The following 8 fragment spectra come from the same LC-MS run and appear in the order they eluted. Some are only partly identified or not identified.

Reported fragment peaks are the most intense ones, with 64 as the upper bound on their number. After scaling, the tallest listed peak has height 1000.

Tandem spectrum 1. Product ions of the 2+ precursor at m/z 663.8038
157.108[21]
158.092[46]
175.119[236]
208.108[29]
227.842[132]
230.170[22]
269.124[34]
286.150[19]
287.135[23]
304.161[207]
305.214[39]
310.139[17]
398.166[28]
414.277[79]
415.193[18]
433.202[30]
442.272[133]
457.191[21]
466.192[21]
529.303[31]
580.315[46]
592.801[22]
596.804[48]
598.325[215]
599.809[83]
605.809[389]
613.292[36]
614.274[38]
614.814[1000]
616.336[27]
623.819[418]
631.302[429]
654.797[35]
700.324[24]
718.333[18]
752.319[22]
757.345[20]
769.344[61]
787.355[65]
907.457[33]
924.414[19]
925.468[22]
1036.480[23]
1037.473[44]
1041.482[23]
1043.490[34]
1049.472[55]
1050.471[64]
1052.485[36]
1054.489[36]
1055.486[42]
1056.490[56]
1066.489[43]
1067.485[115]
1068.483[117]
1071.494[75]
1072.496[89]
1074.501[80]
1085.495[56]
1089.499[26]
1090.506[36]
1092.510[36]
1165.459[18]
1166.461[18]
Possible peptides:
#1 (tmtpro)-HSS(ph)PTEER 0.98
Chemical formula: C45[13C]7H85N14[15N]2O22P
Intensity explained: 51%
Interpreted peaks: 614.814 is precursor-H3PO4^2 | 631.302 is y5 | 175.119 is y1 | 598.325 is b3-H3PO4 | 304.161 is y2 | 442.272 is b1 | 414.277 is a1 | 787.355 is y7-H3PO4 | 158.092 is y1-NH3 | 305.214 is tag ion | 614.274 is y5-NH3 | 613.292 is y5-H2O | 654.797 is precursor-H2O^2 | 529.303 is b2 | 433.202 is y3 | 700.324 is y6-H3PO4 | 287.135 is y2-NH3 | 925.468 is b6-H3PO4 | 457.191 is int. PTEE | 157.108 is y1-H2O | 286.150 is y2-H2O | 415.193 is y3-H2O

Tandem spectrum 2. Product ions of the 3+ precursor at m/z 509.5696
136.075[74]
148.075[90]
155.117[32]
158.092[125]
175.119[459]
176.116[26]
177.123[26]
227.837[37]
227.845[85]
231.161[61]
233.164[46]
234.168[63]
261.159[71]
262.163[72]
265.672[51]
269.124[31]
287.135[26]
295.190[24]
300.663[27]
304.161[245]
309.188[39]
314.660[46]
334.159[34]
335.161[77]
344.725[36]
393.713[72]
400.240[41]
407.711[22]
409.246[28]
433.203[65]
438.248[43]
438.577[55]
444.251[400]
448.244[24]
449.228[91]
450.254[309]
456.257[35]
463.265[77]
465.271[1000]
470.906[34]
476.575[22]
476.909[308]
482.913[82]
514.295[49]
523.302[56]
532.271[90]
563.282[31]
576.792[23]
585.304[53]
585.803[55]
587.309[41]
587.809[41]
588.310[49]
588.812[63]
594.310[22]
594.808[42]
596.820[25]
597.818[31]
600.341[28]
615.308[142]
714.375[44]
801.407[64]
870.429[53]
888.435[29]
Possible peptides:
#1 (tmtpro)-RS(ph)SVT(ph)VEER 0.98
Chemical formula: C50[13C]7H102N16[15N]2O26P2
Intensity explained: 34%
Interpreted peaks: 175.119 is y1 | 476.909 is precursor-H3PO4^3 | 304.161 is y2 | 615.308 is y5-H3PO4 | 158.092 is y1-NH3 | 449.228 is b5-H3PO4^2 | 532.271 is y4 | 433.203 is y3 | 801.407 is y7-H3PO4 | 231.161 is b1^2 | 265.672 is b2-H3PO4^2 | 314.660 is b2^2 | 714.375 is y6-H3PO4 | 309.188 is b3-H3PO4^2 | 563.282 is b7-H3PO4^2 | 287.135 is y2-NH3 | 407.711 is b4^2

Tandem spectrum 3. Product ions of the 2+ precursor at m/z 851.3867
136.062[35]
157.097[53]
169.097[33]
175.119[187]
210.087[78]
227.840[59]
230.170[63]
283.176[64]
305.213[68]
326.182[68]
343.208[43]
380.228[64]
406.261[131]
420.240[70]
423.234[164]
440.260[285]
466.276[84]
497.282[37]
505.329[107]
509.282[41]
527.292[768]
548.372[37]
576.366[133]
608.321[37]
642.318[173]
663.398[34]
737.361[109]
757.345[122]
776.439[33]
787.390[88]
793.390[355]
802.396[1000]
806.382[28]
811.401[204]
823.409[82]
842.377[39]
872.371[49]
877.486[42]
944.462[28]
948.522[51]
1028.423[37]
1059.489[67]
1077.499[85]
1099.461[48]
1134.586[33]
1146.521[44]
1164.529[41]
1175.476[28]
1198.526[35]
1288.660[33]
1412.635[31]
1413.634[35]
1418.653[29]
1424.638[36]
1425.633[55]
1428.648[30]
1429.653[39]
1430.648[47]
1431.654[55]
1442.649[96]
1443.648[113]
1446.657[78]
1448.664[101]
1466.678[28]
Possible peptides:
#1 (tmtpro)-TVASS(ph)DDDSPPAR 0.95
Chemical formula: C60[13C]7H110N17[15N]2O30P
Intensity explained: 59%
Interpreted peaks: 802.396 is precursor-H3PO4^2 | 527.292 is y5 | 440.260 is y4 | 175.119 is y1 | 642.318 is y6 | 423.234 is y4-NH3 | 576.366 is b3 | 406.261 is b1 | 757.345 is y7 | 505.329 is b2 | 1077.499 is b8-H3PO4 | 305.213 is tag ion | 326.182 is y3-NH3 | 872.371 is y8 | 1099.461 is y11-H3PO4 | 343.208 is y3 | 1164.529 is b9-H3PO4 | 509.282 is y5-H2O | 842.377 is precursor-H2O^2 | 548.372 is a3 | 1028.423 is y10-H3PO4 | 1198.526 is y12-H3PO4 | 663.398 is b4 | 169.097 is int. PA | 1175.476 is b8

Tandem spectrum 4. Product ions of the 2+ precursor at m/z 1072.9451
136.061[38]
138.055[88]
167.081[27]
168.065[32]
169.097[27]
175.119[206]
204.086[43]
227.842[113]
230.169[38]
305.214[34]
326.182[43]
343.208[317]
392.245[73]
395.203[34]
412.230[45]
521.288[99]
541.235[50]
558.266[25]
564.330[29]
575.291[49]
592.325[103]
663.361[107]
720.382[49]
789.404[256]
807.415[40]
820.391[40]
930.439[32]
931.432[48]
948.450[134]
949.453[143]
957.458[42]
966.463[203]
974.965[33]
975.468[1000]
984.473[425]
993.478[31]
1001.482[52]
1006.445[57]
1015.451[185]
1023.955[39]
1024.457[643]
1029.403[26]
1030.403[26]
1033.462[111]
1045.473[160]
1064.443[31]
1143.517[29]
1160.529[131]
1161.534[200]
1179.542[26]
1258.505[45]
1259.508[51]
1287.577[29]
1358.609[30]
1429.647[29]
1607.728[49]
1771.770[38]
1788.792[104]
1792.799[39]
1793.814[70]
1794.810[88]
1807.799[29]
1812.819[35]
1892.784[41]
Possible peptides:
#1 (tmtpro)-SEAAGS(ph)PDQGSTYS(ph)PAR 0.99
Chemical formula: C76[13C]7H132N22[15N]2O38P2
Intensity explained: 32%
Interpreted peaks: 343.208 is y3 | 789.404 is b6-H3PO4 | 175.119 is y1 | 949.453 is y9-H3PO4+i | 948.450 is y9-H3PO4 | 1160.529 is y11-H3PO4 | 663.361 is b4 | 592.325 is b3 | 521.288 is b2 | 392.245 is b1 | 1001.482 is b8-H3PO4 | 1259.508 is y11+i | 575.291 is y5-H3PO4 | 720.382 is b5 | 412.230 is y4-H3PO4 | 1258.505 is y11 | 326.182 is y3-NH3 | 820.391 is y8-H3PO4 | 1023.955 is precursor-H3PO4^2 | 305.214 is tag ion | 564.330 is a3 | 1030.403 is y9-NH3+i | 1029.403 is y9-NH3

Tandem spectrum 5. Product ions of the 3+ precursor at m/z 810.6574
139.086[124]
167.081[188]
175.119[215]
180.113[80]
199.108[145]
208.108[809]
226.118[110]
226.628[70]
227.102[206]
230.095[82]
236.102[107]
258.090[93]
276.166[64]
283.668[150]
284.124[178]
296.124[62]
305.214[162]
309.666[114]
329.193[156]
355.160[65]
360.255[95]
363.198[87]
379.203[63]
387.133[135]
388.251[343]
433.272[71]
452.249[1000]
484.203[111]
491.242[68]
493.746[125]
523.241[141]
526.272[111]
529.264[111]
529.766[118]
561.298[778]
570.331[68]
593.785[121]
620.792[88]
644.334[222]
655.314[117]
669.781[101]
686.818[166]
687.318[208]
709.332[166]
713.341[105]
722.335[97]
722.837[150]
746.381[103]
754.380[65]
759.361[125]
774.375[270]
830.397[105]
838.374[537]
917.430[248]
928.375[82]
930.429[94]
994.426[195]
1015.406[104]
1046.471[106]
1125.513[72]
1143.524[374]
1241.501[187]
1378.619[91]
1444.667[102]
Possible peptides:
#1 (tmtpro)-M(ox)PC(cam)ESS(ph)PPESADT(ph)PTSTR 0.90
#2 (tmtpro)-M(ox)PC(cam)ES(ph)SPPESADT(ph)PTSTR 0.10
Positional isomers that this scan does not fully resolve.
Chemical formula: C85[13C]7H151N23[15N]2O43P2S2
Intensity explained: 53%
Interpreted peaks for the leading candidate: 452.249 is b1 | 561.298 is y5 | 838.374 is b4 | 1143.524 is y11-H3PO4 | 774.375 is b4-CH4SO | 917.430 is y9-H3PO4 | 644.334 is y6-H3PO4 | 175.119 is y1 | 227.102 is int. PE | 994.426 is b6-H3PO4 | 1241.501 is y11 | 709.332 is b3 | 305.214 is tag ion | 199.108 is int. PT | 387.133 is int. PC(cam)E | 759.361 is y7-H3PO4 | 1046.471 is y10-H3PO4 | 830.397 is y8-H3PO4 | 1015.406 is y9 | 669.781 is y12^2 | 258.090 is int. PC(cam) | 620.792 is y12-H3PO4^2 | 363.198 is y3 | 230.095 is int. PC(cam)-CO | 928.375 is y8 | 276.166 is y2

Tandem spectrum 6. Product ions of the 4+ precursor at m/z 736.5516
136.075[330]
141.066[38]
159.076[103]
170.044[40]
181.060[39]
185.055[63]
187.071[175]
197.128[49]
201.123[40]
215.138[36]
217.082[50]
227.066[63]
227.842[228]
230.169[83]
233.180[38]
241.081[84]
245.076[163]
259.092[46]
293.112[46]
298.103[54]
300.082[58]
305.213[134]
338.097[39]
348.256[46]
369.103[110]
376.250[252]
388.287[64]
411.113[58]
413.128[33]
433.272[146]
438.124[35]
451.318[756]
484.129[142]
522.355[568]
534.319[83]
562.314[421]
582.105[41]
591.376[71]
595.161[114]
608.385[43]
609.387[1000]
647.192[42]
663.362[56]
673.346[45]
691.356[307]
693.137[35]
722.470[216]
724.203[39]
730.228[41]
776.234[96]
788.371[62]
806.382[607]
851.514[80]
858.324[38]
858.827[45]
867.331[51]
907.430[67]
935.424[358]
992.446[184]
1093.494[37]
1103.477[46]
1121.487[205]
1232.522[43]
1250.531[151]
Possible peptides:
#1 (tmtpro)-AGEEDEGEEDS(ph)DS(ph)DYEISAK(tmtpro) 0.60
#2 (tmtpro)-AGEEDEGEEDS(ph)DSDY(ph)EISAK(tmtpro) 0.20
#3 (tmtpro)-AGEEDEGEEDSDS(ph)DY(ph)EISAK(tmtpro) 0.15
Positional isomers that this scan does not fully resolve.
Interpreted peaks for the leading candidate: 609.387 is y3 | 451.318 is y1 | 806.382 is b5 | 522.355 is y2 | 562.314 is b3 | 935.424 is b6 | 136.075 is imm Y | 691.356 is b4 | 376.250 is b1 | 722.470 is y4 | 1121.487 is b8 | 992.446 is b7 | 187.071 is int. GE | 245.076 is int. ED | 1250.531 is b9 | 433.272 is b2 | 305.213 is tag ion | 159.076 is int. SA | 241.081 is int. EE-H2O | 534.319 is a3 | 851.514 is y5 | 591.376 is y3-H2O | 907.430 is a6 | 227.066 is int. ED-H2O | 788.371 is b5-H2O | 663.362 is a4 | 217.082 is int. ED-CO | 293.112 is int. YE | 1103.477 is b8-H2O | 259.092 is int. EE | 348.256 is a1 | 673.346 is b4-H2O | 1232.522 is b9-H2O | 201.123 is int. IS | 141.066 is int. SA-H2O | 1093.494 is a8

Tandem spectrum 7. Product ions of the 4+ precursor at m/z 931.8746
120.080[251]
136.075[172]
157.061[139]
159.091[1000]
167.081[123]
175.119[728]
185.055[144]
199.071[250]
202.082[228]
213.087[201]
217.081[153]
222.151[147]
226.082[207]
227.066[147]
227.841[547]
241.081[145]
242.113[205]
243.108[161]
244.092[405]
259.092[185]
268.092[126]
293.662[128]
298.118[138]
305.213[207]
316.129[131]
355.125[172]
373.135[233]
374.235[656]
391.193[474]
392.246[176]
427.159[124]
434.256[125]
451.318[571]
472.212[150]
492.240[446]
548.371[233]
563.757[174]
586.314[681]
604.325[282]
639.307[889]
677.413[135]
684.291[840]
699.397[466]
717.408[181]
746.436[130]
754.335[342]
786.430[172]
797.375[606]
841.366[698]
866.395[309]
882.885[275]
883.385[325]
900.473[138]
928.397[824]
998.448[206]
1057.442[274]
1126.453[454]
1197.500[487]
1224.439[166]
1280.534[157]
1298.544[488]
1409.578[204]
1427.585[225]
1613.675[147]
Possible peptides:
#1 (tmtpro)-S(ph)PDLSNQNSDQANEEWETAS(ph)ESSDFTSER 0.99
Chemical formula: C139[13C]7H221N39[15N]2O69P2
Intensity explained: 71%
Interpreted peaks: 159.091 is imm W | 639.307 is y5 | 684.291 is b3 | 928.397 is y8 | 175.119 is y1 | 841.366 is y7 | 586.314 is b3-H3PO4 | 797.375 is b4 | 1298.544 is y12-H3PO4 | 1197.500 is y11-H3PO4 | 391.193 is y3 | 699.397 is b4-H3PO4 | 1126.453 is y10-H3PO4 | 492.240 is y4 | 244.092 is int. DQ | 754.335 is y6 | 866.395 is b5-H2O | 1057.442 is y9 | 120.080 is imm F | 199.071 is int. ES-H2O | 373.135 is int. NEE | 202.082 is int. SN | 1427.585 is y13-H3PO4 | 305.213 is tag ion | 998.448 is b6 | 213.087 is int. PD | 259.092 is int. EE | 355.125 is int. NEE-H2O | 786.430 is b5-H3PO4 | 1224.439 is y10 | 243.108 is int. NQ | 217.081 is int. ES | 472.212 is b1 | 1613.675 is y14-H3PO4 | 241.081 is int. EE-H2O | 298.118 is int. EW-H2O | 900.473 is b6-H3PO4 | 316.129 is int. EW

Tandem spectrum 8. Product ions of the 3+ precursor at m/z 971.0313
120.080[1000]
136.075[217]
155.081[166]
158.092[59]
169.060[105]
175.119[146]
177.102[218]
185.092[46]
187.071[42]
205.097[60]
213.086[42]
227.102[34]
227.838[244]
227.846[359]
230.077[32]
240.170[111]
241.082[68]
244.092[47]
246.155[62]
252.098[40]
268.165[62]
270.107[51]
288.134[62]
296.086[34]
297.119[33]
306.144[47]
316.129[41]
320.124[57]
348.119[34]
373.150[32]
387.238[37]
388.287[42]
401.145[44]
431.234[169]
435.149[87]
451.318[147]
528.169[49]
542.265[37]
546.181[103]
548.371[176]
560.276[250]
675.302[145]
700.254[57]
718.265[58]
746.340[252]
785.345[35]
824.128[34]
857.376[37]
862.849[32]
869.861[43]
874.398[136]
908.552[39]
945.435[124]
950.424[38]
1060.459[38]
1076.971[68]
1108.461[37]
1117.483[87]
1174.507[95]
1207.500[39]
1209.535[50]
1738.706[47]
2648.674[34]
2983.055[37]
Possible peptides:
#1 (ac)-SGFDDPGIFYS(ph)DS(ph)FGGDAQADEGQAR 0.60
#2 (ac)-SGFDDPGIFY(ph)SDS(ph)FGGDAQADEGQAR 0.20
#3 (ac)-SGFDDPGIFY(ph)S(ph)DSFGGDAQADEGQAR 0.10
#4 (ac)-S(ph)GFDDPGIFYSDS(ph)FGGDAQADEGQAR 0.05
Positional isomers that this scan does not fully resolve.
Interpreted peaks for the leading candidate: 120.080 is imm F | 746.340 is y7 | 560.276 is y5 | 177.102 is int. GF-CO | 136.075 is imm Y | 431.234 is y4 | 155.081 is int. PG | 175.119 is y1 | 675.302 is y6 | 874.398 is y8 | 945.435 is y9 | 169.060 is b2-H2O | 546.181 is b5-H2O | 1174.507 is y12 | 1117.483 is y11 | 435.149 is int. GFDD | 268.165 is int. PGI | 246.155 is y2 | 205.097 is int. GF | 158.092 is y1-NH3 | 718.265 is b7 | 320.124 is int. GFD | 700.254 is b7-H2O | 270.107 is int. DPG | 306.144 is a3 | 244.092 is int. GDA | 185.092 is int. DP-CO | 187.071 is b2 | 213.086 is int. DP | 316.129 is b3-H2O | 1060.459 is y10 | 857.376 is y8-NH3 | 542.265 is y5-H2O | 230.077 is int. GGD

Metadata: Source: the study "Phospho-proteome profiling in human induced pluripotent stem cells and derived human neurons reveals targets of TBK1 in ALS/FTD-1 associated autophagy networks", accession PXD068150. The biological source of the sample is Homo sapiens. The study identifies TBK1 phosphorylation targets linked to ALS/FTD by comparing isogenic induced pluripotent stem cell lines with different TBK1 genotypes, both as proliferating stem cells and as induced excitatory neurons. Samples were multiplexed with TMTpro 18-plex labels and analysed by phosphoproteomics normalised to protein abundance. Experimental condition: method: TMTpro 18-plex, Orbitrap HCD MS2. Enzyme: trypsin. Peptides were fragmented with HCD.